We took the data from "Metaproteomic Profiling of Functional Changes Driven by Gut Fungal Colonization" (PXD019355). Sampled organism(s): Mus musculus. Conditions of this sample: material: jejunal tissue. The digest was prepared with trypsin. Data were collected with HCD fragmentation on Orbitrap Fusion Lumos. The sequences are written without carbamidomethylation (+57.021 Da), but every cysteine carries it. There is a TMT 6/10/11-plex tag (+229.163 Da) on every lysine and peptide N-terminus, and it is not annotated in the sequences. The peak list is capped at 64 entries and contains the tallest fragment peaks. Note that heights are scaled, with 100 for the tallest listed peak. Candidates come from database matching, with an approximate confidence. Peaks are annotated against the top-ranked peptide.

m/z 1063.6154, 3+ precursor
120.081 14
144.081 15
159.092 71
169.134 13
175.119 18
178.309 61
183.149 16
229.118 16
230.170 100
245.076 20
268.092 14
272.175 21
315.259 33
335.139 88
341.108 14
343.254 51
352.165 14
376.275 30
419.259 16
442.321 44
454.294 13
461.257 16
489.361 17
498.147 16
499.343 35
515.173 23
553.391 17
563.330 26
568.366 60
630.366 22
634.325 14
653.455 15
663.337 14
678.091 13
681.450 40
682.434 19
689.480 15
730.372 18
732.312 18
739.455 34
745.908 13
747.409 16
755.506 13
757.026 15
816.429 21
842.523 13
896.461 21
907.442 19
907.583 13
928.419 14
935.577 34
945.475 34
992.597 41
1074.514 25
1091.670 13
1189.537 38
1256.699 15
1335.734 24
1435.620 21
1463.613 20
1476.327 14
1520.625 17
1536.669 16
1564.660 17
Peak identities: 376.275 -> y1 +K | 489.361 -> y2 +I | 689.480 -> y4 +SL | 553.391 -> b3 +PLL | 682.434 -> b4 +E | 739.455 -> b5 +G | 935.577 -> b7 +PV | 992.597 -> b8 +G | 1091.670 -> b9 +V | 1335.734 -> b11 +ED | 907.583 -> a7 | 230.170 -> cleaved tag
Potential peptides:
#1 PLLEGPVGVEDLILLEPLDEESLIK, 0.90
Modifications: only the fixed ones
Theoretical neutral mass: 3187.8249 Da
Share of listed intensity explained: 22%
Cleavages seen: 10 of 24
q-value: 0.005
Organism: Mus musculus
Order not fixed by the main ion series: P1-L3, P6-V7, E10-D11, L12-E21, S22-L23